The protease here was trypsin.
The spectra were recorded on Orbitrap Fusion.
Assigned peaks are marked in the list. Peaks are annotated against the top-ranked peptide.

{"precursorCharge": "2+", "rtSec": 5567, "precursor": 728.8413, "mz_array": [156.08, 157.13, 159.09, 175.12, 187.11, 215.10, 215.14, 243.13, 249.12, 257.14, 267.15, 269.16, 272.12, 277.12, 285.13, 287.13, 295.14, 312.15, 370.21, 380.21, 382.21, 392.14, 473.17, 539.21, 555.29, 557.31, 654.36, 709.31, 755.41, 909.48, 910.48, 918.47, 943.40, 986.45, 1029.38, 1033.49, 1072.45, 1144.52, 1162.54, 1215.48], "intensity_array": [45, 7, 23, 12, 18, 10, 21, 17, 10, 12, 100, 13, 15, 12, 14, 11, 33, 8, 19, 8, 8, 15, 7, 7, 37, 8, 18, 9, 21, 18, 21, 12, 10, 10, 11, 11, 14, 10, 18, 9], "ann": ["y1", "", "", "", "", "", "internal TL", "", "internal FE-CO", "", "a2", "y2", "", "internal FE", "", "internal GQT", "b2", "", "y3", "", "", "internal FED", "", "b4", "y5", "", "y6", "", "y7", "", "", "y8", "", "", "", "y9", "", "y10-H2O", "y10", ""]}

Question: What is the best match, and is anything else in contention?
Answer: {"FFEDYTVGQTLH": "99%"}

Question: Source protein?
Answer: Uncharacterized protein (SPO0355, Q5LXD5, Ruegeria pomeroyi), residues 9 to 20.

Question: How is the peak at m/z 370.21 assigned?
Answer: For m/z 370.21, the assignment is y3: the last 3 residues (TLH), charge 1+.

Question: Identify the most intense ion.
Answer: At m/z 267.15: a2, corresponding to the first 2 residues (FF), charge 1+, minus CO.